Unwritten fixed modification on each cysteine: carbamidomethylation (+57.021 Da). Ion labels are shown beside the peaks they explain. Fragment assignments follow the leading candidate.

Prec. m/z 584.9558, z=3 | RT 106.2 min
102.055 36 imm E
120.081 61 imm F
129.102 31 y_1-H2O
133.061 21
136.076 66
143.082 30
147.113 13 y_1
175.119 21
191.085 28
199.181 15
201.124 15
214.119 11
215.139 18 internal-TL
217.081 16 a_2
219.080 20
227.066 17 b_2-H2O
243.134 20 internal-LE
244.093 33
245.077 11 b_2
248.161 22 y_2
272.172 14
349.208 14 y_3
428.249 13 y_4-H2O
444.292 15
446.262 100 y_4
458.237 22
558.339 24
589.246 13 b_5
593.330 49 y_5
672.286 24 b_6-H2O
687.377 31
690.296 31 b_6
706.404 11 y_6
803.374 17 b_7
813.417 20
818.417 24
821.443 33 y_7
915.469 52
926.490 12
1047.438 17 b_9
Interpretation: DEKTDTLEDLFPTTK 99%
Molecular formula: C76H121N17O30
Precursor error: -0.5 ppm
Explained intensity: 55%
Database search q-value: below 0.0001
Protein: X-ray repair cross-complementing protein 5 (XRCC5, P13010)
Neutral mass: 1751.846 Da
Order not shown by the fragments: D1-E2, K3-D5

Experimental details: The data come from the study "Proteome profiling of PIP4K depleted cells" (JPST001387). The biological source of the sample is Homo sapiens. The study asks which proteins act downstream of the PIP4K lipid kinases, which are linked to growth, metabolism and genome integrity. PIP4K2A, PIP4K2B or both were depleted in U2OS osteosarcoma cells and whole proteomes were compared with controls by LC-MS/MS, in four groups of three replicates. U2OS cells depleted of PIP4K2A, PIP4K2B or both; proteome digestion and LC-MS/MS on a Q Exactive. The sample: strain: U2OS; material: cells. The protease here was trypsin. The mass spectrometer was Q Exactive.